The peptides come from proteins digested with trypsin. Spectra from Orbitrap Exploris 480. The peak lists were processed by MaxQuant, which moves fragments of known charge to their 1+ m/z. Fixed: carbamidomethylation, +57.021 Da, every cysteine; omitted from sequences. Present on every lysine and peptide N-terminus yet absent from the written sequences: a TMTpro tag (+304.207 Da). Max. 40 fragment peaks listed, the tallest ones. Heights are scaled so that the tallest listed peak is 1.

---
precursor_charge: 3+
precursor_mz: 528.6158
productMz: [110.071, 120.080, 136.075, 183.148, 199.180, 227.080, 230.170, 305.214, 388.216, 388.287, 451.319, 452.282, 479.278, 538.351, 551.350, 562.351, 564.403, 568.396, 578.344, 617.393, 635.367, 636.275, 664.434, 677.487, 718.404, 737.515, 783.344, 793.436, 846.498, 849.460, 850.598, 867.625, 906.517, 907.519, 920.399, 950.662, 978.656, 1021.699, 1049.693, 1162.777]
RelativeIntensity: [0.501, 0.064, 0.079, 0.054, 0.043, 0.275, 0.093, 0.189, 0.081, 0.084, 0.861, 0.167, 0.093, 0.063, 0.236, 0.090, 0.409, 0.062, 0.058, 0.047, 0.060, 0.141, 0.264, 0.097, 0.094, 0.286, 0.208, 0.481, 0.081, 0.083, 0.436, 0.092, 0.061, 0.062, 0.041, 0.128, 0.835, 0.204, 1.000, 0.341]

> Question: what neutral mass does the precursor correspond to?
Multiplying (m/z − 1.00728) by 3 gives a neutral mass of 1582.826 Da.

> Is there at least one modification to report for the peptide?
No reportable modification.

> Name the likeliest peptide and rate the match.
- FVLHFGEMGSR - 99%

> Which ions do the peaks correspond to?
636.275 [y6] | 783.344 [y7] | 920.399 [y8] | 452.282 [b1] | 551.350 [b2] | 664.434 [b3] | 110.071 [imm(H)] | 120.080 [imm(F)] | 305.214 [whole tag]

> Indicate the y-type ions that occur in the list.
y6, y7 and y8.

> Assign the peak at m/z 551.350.
m/z 551.350 is assigned as b2, that is, the first 2 residues (FV), charge 1+.

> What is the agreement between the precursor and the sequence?
Calc. m/z 528.6156, error +0.3 ppm.